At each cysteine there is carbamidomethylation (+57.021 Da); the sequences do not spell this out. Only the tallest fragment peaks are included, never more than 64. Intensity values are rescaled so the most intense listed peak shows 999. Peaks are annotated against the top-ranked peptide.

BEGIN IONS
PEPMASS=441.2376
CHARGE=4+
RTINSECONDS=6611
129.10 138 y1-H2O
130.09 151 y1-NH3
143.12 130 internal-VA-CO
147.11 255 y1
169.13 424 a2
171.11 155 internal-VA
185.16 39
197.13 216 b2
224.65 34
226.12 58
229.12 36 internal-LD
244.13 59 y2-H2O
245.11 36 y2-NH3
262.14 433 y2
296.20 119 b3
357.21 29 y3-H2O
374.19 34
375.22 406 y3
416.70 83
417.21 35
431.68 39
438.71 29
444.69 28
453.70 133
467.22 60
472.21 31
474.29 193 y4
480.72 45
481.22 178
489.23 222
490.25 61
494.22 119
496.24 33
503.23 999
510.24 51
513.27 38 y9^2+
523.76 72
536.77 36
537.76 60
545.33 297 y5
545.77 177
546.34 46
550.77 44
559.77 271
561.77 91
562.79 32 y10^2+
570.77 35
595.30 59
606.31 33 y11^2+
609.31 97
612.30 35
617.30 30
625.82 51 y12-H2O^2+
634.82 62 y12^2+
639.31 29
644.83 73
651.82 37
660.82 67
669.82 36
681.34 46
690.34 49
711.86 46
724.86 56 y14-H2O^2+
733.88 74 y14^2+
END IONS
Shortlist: {"VPVPTGSVTELVAVLDK + a calcium ion in place of two protons (+37.947 Da) (site open)": 0.90}
From protein: Glyceraldehyde-3-phosphate dehydrogenase (gapC, Q8DVV3)
Residues: 237-253
Protein's organism: Streptococcus mutans
Neutral mass: 1760.921 Da

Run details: The sample was obtained from Streptococcus mutans serotype C. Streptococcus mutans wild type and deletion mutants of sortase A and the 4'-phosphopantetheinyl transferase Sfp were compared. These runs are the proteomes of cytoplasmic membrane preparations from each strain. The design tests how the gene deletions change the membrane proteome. Conditions of this sample: material: cytoplasmic membrane; medium: Terleckyj defined medium; genotype: srtA deletion. Enzyme used for proteolysis: trypsin. The mass spectrometer used for acquisition was Q Exactive HF.